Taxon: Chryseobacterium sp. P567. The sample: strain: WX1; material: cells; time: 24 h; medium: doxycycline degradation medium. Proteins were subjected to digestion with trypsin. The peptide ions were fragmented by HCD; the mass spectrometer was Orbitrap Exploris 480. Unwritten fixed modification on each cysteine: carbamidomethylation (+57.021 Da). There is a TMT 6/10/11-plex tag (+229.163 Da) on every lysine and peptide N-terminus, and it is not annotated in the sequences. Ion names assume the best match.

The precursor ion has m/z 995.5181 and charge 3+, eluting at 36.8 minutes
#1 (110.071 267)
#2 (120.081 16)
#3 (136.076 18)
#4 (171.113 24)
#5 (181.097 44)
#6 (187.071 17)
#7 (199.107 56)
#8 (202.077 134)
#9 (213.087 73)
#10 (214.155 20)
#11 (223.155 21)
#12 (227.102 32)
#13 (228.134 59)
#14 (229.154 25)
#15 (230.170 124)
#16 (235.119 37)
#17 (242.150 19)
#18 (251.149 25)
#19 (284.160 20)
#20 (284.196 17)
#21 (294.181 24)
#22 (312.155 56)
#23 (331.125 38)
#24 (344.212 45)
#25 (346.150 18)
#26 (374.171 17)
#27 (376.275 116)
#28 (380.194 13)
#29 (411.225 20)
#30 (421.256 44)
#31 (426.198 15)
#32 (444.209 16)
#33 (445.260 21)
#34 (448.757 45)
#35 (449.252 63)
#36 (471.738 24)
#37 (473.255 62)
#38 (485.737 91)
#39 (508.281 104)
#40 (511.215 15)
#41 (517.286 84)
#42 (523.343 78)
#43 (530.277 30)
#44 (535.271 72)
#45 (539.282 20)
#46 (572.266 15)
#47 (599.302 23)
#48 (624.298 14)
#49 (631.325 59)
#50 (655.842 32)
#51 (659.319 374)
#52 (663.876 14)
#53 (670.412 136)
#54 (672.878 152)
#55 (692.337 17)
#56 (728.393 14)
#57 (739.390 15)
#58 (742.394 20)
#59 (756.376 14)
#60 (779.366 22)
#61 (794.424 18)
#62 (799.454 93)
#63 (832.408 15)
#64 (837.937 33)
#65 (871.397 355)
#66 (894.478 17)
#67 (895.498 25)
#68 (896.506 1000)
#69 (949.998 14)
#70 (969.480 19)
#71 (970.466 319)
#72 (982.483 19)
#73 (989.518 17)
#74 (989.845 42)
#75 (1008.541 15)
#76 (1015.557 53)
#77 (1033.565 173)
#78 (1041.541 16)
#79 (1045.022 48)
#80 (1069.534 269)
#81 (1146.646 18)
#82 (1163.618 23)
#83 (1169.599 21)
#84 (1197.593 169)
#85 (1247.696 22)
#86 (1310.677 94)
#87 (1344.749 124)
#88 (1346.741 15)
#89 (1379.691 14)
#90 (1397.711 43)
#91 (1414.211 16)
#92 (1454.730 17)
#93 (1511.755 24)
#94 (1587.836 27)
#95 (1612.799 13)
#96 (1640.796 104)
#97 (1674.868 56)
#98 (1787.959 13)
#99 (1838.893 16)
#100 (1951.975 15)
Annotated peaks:
896.506 y5
659.319 b4
871.397 b6
970.466 b7
1069.534 b8
110.071 immonium H
1033.565 y6
1197.593 b9
672.878 y9^2
670.412 y3
230.170 tag ion
1344.749 y9
376.275 y1
1640.796 b14
508.281 y6-H2O^2
1310.677 b10
799.454 y4
517.286 y6^2
523.343 y2
213.087 internal-PD
449.252 internal-PTIH
473.255 b2
631.325 a4
228.134 internal-VQ
312.155 internal-PDV
1674.868 y13
199.107 internal-PT
1015.557 y6-H2O
1045.022 b18^2
448.757 y5^2
344.212 b1
181.097 internal-PT-H2O
1397.711 b11
989.845 precursor-NH3^3
331.125 internal-SGGE
235.119 internal-HP
837.937 y13^2
227.102 internal-EP
530.277 b3
1587.836 y12
251.149 internal-IH
171.113 internal-PT-CO
1511.755 b13
1163.618 y19^2
1247.696 y8
223.155 internal-IH-CO
445.260 a2
1169.599 a9
411.225 internal-PDVV
539.282 internal-PDVVQ
214.155 internal-QI-CO
242.150 internal-QI
794.424 y12^2
1146.646 y7
894.478 y14^2
989.518 precursor-H2O^3
374.171 internal-PEF
187.071 internal-EG
1454.730 b12
120.081 immonium F
1041.541 a8
1838.893 b16
1951.975 b17
728.393 y10-H2O^2
663.876 y9-H2O^2
949.998 y15-NH3^2
756.376 b5
1379.691 b11-H2O
1787.959 y14
1612.799 a14
Likeliest peptide: NEGEPDVVQISGGEPTIHPEFFK (very high)
Theoretical neutral mass: 2983.5333 Da | Error: -0.3 ppm | Bonds covered: 22 of 22 | Measured neutral mass: 2983.532 Da